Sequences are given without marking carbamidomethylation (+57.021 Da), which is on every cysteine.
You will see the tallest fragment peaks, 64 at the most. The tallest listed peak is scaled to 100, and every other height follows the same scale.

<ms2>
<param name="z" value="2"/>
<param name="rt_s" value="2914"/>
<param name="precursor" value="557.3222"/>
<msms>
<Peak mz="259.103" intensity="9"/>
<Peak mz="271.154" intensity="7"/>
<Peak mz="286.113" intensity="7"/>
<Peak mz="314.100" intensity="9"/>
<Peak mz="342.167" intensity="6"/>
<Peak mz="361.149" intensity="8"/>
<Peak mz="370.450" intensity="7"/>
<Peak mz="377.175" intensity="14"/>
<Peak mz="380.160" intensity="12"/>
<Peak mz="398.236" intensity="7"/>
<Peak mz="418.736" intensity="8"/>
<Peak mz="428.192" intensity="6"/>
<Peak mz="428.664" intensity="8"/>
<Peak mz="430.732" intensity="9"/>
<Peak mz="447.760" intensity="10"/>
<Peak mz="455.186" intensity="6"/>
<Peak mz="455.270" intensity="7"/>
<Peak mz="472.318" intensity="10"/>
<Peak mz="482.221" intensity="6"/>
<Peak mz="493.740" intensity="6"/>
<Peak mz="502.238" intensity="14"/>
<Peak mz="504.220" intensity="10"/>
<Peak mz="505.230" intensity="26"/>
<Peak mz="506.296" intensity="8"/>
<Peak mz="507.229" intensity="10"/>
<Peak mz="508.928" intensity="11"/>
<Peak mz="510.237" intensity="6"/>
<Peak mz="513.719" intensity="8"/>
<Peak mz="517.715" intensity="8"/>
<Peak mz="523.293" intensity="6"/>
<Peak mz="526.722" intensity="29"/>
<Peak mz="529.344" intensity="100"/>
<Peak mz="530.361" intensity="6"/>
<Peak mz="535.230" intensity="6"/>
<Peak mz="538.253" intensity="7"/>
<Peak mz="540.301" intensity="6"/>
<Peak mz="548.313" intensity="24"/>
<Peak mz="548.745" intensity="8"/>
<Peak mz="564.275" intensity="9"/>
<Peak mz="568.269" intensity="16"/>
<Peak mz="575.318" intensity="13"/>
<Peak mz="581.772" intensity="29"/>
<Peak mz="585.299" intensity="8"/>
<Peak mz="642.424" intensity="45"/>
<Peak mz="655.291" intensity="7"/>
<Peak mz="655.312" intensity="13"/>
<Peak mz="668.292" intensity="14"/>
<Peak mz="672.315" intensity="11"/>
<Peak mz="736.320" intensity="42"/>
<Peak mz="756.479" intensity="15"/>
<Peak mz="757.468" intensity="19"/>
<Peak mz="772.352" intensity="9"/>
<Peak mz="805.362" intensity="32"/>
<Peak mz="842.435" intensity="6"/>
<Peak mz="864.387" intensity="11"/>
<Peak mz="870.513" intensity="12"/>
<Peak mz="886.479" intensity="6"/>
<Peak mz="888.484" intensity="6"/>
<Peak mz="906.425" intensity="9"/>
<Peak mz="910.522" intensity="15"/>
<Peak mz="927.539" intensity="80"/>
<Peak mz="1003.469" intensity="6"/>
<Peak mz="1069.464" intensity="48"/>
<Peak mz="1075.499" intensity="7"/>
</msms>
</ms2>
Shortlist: {"SVGNNIGIAIR": "99%"}
Chemical formula: C47H84N16O15; Error: -0.3 ppm; Matched intensity: 37%; Backbone bonds with an ion: 6 of 10; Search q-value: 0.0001; Species: Flavobacterium johnsoniae; Order taken from the database: S1-V2, I8-R11
Ion assignments:
- y5, 529.34
- y9, 927.54
- y6, 642.42
- parent-H2O 2+, 548.31
- b6-NH3, 568.27
- y7, 756.48
- y9-NH3, 910.52
- y8, 870.51
- y4, 472.32
- b6, 585.30
- int. NIGI, 398.24
- int. GNN, 286.11
- b5-NH3, 455.19

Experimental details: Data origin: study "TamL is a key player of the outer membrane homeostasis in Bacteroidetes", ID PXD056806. Organism of origin: Flavobacterium johnsoniae. Experimental condition: medium: CYE medium. Digestion: trypsin. Recorded on timsTOF Pro.